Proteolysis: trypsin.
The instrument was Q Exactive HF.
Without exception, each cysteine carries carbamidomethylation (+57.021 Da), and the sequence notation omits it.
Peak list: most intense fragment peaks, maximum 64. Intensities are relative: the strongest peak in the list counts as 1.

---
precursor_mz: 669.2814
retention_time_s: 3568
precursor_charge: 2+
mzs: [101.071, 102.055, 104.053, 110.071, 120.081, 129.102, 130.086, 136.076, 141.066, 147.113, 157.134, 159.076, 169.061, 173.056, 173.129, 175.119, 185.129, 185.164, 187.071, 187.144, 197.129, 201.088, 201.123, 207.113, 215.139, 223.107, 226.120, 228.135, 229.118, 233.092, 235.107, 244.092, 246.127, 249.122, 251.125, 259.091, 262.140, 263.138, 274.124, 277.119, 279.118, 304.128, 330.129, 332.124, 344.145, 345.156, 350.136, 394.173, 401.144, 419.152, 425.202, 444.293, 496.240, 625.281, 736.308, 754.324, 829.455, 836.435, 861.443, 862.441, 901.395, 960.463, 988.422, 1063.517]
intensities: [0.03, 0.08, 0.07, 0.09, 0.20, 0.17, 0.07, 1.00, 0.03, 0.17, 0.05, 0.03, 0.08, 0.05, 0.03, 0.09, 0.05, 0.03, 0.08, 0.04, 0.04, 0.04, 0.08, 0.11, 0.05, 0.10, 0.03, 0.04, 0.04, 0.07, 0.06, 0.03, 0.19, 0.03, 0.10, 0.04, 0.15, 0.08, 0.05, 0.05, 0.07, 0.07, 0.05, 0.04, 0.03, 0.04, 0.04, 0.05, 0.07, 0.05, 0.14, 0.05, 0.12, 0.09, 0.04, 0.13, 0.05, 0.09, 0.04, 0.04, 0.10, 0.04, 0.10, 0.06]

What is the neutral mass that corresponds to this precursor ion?
A neutral mass of 1336.548 Da follows from (m/z − 1.00728) × 2.

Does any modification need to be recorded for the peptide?
Nope.

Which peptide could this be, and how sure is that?
- EGYSFEEAYDK | secure, 99%

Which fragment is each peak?
y1 (147.113), y2 (262.140), y3 (425.202), y4 (496.240), y5 (625.281), y6 (754.324), y7 (901.395), y8 (988.422), b2 (187.071), b3 (350.136), y1-H2O (129.102), y1-NH3 (130.086), y6-H2O (736.308), b2-H2O (169.061), b3-H2O (332.124), b4-H2O (419.152), a1 (102.055), a2 (159.076), int EA (201.088), int SF-CO (207.113), int SF (235.107), int FE-CO (249.122), int EE (259.091), int FE (277.119), int EEA (330.129), Imm-F (120.081), Imm-Y (136.076)

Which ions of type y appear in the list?
y1, y2, y3, y4, y5, y6, y7 and y8.

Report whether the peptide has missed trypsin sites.
The peptide contains none.